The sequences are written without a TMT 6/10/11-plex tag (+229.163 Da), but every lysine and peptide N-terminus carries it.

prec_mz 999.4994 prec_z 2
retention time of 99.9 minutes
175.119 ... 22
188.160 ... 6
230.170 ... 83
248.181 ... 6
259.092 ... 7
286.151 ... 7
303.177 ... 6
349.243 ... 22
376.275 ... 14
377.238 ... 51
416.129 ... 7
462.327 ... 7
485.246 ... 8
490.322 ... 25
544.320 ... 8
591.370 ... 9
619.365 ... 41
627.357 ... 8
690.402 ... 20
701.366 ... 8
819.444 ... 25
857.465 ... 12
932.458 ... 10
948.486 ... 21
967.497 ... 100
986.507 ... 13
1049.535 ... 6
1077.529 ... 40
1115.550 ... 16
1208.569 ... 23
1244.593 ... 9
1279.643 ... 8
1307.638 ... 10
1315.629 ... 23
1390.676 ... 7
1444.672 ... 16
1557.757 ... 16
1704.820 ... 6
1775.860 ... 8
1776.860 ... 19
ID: FLEAEEEMVM(+15.99)LQQR 99%
Modifications: oxidation on M10; Calculated monoisotopic mass: 1996.9801 Da; Precursor error: +2.1 ppm; Share of listed intensity explained: 88%; Source protein: Limpet, isoform K (Lmpt, Q7KUQ6); Protein's organism: Drosophila melanogaster; Observed mass: 1996.984 Da; Order taken from the database: L11-Q12
Annotated peaks:
175.119 ... 22 (y1)
188.160 ... 6 (n/a)
230.170 ... 83 (cleaved tag)
248.181 ... 6 (n/a)
259.092 ... 7 (int. EE)
286.151 ... 7 (y2-NH3)
303.177 ... 6 (y2)
349.243 ... 22 (a1)
376.275 ... 14 (n/a)
377.238 ... 51 (b1)
416.129 ... 7 (n/a)
462.327 ... 7 (a2)
485.246 ... 8 (n/a)
490.322 ... 25 (b2)
544.320 ... 8 (y4)
591.370 ... 9 (a3)
619.365 ... 41 (b3)
627.357 ... 8 (y5-CH4SO)
690.402 ... 20 (b4)
701.366 ... 8 (n/a)
819.444 ... 25 (b5)
857.465 ... 12 (y7-CH4SO)
932.458 ... 10 (n/a)
948.486 ... 21 (b6)
967.497 ... 100 (parent-CH4SO^2+)
986.507 ... 13 (y8-CH4SO)
1049.535 ... 6 (a7)
1077.529 ... 40 (b7)
1115.550 ... 16 (y9-CH4SO)
1208.569 ... 23 (b8)
1244.593 ... 9 (y10-CH4SO)
1279.643 ... 8 (a9)
1307.638 ... 10 (b9)
1315.629 ... 23 (y11-CH4SO)
1390.676 ... 7 (b10-CH4SO)
1444.672 ... 16 (y12-CH4SO)
1557.757 ... 16 (y13-CH4SO)
1704.820 ... 6 (n/a)
1775.860 ... 8 (n/a)
1776.860 ... 19 (n/a)

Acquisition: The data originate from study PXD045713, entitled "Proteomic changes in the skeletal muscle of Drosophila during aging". Source organism: Drosophila melanogaster. The sample: run type: fraction series; strain: w1118; material: thorax (skeletal muscle), male; mixed conditions: age 1 week and 8 weeks; fraction: 12. For digestion, trypsin was used. Spectra from Orbitrap Fusion, fragmentation method HCD.